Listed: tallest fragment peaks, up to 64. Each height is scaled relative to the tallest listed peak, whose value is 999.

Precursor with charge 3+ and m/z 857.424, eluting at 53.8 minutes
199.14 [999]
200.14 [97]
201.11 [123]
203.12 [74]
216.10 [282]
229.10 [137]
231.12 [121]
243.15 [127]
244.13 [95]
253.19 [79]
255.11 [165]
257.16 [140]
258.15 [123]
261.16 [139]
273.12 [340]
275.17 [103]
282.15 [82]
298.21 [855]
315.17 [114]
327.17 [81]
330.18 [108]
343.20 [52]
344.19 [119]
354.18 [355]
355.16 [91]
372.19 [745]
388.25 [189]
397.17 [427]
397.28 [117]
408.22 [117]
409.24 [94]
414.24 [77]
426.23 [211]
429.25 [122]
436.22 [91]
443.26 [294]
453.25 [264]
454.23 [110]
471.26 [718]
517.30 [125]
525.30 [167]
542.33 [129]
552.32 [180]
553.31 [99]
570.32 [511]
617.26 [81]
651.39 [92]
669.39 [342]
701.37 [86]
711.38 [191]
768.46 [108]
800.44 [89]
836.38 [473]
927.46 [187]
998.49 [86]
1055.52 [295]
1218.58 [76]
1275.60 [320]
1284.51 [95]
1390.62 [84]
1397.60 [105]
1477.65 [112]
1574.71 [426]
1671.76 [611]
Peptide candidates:
  VGSQVVVVMPPSDGYGASEGHELQK (prob. 99%)
PTMs: none | Elemental formula: C111H176N30O38S | Bond coverage: 19 of 24 | Observed mass: 2569.250 Da | Stretches of unproven order: V1-S3, S18-E19, G20-H21, Q24-K25
Peak assignments: 199.14 is internal-VV; 298.21 is internal-VVV; 372.19 is b4+; 471.26 is b5+; 1671.76 is y16+; 570.32 is b6+; 836.38 is y16++; 397.17 is internal-PPSD; 1574.71 is y15+; 354.18 is b4-H2O+; 669.39 is b7+; 273.12 is internal-GSQ; 1275.60 is y12+; 1055.52 is y10+; 443.26 is a5+; 216.10 is internal-SQ; 453.25 is b5-H2O+; 711.38 is y6+; 388.25 is y3+; 927.46 is y8+; 552.32 is b6-H2O+; 255.11 is internal-GSQ-H2O; 257.16 is y2-H2O+; 229.10 is internal-MP; 542.33 is a6+; 517.30 is y4+; 258.15 is y2-NH3+; 201.11 is internal-MP-CO; 429.25 is internal-VVVM; 231.12 is internal-VM; 344.19 is a4+; 397.28 is internal-VVVV; 315.17 is internal-SQV; 1477.65 is y14+; 454.23 is b5-NH3+; 330.18 is internal-VVM; 768.46 is b8+; 275.17 is y2+; 244.13 is b3+; 651.39 is b7-H2O+; 355.16 is b4-NH3+; 998.49 is y9+; 1390.62 is y13+; 282.15 is internal-PPS; 617.26 is internal-PPSDGY; 414.24 is internal-SQVV; 1218.58 is y11+; 203.12 is internal-VM-CO

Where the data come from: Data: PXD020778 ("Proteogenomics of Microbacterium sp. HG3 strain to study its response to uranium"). Organism(s): Microbacterium sp. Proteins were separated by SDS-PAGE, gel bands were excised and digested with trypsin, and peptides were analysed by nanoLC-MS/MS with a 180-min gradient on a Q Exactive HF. Experimental condition: strain: HG3. The proteins had been digested by trypsin. Spectra were acquired on Q Exactive HF.